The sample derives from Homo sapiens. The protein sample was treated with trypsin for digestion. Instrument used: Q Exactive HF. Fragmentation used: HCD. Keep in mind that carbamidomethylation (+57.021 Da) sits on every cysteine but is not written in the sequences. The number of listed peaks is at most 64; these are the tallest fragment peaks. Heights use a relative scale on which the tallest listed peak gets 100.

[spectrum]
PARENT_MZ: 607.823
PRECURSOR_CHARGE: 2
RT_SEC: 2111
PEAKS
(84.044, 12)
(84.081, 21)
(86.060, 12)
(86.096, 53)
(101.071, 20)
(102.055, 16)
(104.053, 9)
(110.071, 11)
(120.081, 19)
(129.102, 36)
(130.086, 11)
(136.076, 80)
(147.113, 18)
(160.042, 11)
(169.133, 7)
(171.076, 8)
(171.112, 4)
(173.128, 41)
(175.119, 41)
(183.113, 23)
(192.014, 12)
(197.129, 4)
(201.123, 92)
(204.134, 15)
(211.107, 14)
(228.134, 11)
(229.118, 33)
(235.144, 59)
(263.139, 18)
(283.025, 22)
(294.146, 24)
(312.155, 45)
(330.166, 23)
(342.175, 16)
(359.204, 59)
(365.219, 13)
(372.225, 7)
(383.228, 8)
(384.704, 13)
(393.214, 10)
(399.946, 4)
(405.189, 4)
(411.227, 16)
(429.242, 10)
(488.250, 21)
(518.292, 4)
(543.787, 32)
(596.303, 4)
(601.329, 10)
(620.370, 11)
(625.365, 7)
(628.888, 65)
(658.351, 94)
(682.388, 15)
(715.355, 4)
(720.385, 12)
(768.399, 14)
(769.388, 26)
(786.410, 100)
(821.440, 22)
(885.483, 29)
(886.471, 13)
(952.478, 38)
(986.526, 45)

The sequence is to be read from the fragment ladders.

For the precursor at m/z 607.823 in charge state 2+, the neutral mass is 1213.631 Da.

Beginning at water plus a proton (19.018), read the y ions from the C-terminus:
y1 175.119: +156.101 = R
y3 359.204: +184.085 = maybe P + S; order not shown
y4 488.250: +129.046 = E
y5 601.329: +113.079 = L/I
y6 658.351: +57.022 = G
y7 786.410: +128.059 = Q
y8 885.483: +99.073 = V
y9 986.526: +101.043 = T
From the last y ion to the whole peptide (MH+): 228.11 = maybe D + L/I, or E + V, or M + P; order not shown

b series, N-terminal residue first, counted from a proton (1.007):
b2 229.118: +228.111 = maybe D + L/I, or E + V, or M + P; order not shown
b3 330.166: +101.048 = T

Result: {228.111}TVQGLE{184.085}R, incomplete where a mass is shown. Read L as L or I.

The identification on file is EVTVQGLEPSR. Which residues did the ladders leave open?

- EV: calculated 228.111, observed 228.111
- PS: calculated 184.085, observed 184.085
The peptide's calculated mass is 1213.630 Da.

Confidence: 0.99
Peak assignments:
- 84.044: imm. E-H2O
- 86.096: imm. L/I
- 101.071: imm. Q
- 102.055: a1
- 171.112: int GL
- 175.119: y1
- 201.123: a2
- 211.107: b2-H2O
- 228.134: int VQ
- 229.118: b2
- 312.155: b3-H2O
- 330.166: b3
- 342.175: y3-NH3
- 359.204: y3
- 384.704: y7-H2O 2+
- 411.227: b4-H2O
- 488.250: y4
- 596.303: b6-H2O
- 601.329: y5
- 658.351: y6
- 768.399: y7-H2O
- 769.388: y7-NH3
- 786.410: y7
- 885.483: y8
- 986.526: y9